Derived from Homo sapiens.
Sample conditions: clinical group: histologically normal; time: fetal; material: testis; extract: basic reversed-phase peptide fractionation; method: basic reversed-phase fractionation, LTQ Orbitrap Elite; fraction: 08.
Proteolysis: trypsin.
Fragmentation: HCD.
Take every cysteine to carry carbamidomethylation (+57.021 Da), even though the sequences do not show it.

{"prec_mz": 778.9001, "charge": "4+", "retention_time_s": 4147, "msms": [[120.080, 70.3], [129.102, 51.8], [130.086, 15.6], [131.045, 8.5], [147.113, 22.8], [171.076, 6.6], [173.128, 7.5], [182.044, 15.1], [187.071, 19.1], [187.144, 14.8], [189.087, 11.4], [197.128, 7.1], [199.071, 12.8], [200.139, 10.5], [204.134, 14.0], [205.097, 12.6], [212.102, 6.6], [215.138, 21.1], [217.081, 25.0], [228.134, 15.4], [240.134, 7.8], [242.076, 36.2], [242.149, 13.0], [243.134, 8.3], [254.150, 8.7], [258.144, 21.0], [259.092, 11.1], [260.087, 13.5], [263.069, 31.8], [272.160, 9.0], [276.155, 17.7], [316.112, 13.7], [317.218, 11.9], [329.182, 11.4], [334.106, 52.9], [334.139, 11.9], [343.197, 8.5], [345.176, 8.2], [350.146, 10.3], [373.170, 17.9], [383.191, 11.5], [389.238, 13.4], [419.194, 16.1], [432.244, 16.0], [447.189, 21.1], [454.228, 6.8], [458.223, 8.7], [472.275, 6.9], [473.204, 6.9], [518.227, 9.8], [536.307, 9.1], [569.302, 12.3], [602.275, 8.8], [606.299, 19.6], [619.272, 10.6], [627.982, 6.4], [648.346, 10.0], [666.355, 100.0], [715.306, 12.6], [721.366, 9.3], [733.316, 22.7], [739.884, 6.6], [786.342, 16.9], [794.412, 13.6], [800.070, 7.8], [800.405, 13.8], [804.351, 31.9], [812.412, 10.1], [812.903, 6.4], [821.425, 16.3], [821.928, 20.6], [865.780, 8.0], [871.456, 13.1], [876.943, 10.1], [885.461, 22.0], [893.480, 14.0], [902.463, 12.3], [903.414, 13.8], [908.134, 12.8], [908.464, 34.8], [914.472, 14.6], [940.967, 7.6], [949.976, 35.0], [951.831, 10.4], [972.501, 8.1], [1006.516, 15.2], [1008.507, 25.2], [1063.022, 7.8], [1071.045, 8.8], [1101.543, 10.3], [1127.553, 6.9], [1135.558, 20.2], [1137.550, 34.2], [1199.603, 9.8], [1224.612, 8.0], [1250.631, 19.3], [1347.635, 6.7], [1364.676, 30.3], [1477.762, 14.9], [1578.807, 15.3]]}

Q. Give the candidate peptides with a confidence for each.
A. [Carbamyl]-SEIQTLKEEIEQSLTKRDEFEFLEK (99%)

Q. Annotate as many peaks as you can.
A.
- 147.113: y(1)
- 276.155: y(2)
- 389.238: y(3)
- 536.307: y(4)
- 812.412: y(6)
- 721.366: y(11)²⁺
- 821.425: y(13)²⁺
- 885.461: y(14)²⁺
- 949.976: y(15)²⁺
- 1006.516: y(16)²⁺
- 1071.045: y(17)²⁺
- 1135.558: y(18)²⁺
- 1199.603: y(19)²⁺
- 800.070: y(19)³⁺
- 871.456: y(21)³⁺
- 951.831: y(23)³⁺
- 131.045: b(1)
- 260.087: b(2)
- 373.170: b(3)
- 602.275: b(5)
- 972.501: b(8)
- 1101.543: b(9)
- 1224.612: b(20)²⁺
- 129.102: y(1)-H2O
- 130.086: y(1)-NH3
- 258.144: y(2)-H2O
- 794.412: y(6)-H2O
- 876.943: y(14)-NH3²⁺
- 940.967: y(15)-H2O²⁺
- 242.076: b(2)-H2O
- 345.176: a(3)
- 329.182: QSL internal
- 343.197: IQT internal
- 458.223: IEQS internal
- 472.275: TLKE internal
- 120.080: F immonium
- 800.405: y(19)³⁺ 13C
- 821.928: y(13)²⁺ 13C

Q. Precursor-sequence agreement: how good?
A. By calculation the m/z is 778.8976, which means an error of +3.2 ppm.

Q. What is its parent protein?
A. E3 ubiquitin/ISG15 ligase TRIM25 (TRIM25, Q14258), residues 286 to 310.

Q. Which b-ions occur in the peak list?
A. b1, b2, b3, b5, b8, b9 and b20.